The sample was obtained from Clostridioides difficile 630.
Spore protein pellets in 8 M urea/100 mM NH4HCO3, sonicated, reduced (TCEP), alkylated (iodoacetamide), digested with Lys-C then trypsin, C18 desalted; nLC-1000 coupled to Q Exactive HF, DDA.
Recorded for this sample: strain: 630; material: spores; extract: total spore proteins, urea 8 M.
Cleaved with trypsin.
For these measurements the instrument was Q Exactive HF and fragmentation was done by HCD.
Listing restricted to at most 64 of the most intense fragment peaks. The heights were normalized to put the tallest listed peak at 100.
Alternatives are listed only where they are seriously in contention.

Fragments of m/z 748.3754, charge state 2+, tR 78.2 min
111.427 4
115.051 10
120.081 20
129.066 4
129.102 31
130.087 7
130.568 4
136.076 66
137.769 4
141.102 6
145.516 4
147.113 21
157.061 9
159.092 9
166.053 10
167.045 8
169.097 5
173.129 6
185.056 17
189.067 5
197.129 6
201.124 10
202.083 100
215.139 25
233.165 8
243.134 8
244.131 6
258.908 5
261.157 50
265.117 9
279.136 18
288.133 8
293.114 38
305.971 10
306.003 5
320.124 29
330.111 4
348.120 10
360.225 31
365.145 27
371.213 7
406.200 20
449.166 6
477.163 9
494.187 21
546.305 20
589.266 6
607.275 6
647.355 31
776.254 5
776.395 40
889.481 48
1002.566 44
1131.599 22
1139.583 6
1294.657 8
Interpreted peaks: y1+ 147.113; y2+ 261.157; y3+ 360.225; y4+ 546.305; y5+ 647.355; y6+ 776.395; y7+ 889.481; y8+ 1002.566; y9+ 1131.599; b2+ 202.083; b3+ 365.145; b4+ 494.187; b5+ 607.275; y1-H2O+ 129.102; y1-NH3+ 130.087; y2-NH3+ 244.131; b2-NH3+ 185.056; b3-NH3+ 348.120; b4-NH3+ 477.163; b5-H2O+ 589.266; internal EL-CO 215.139; internal EL 243.134; internal YE-CO 265.117; internal TW 288.133; internal YE 293.114; internal YEL 406.200; imm. Y 136.076; imm. W 159.092
Possible identities:
1) SNYELLETWVNK (99%)
PTMs: none; Chemical formula: C68H102N16O22; Calculated mass: 1494.7355 Da; Precursor mass error: +0.5 ppm; Share of listed intensity explained: 76%; Backbone bonds with an ion: 10 of 11; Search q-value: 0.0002; Measured neutral mass: 1494.736 Da; Stretches of unproven order: S1-N2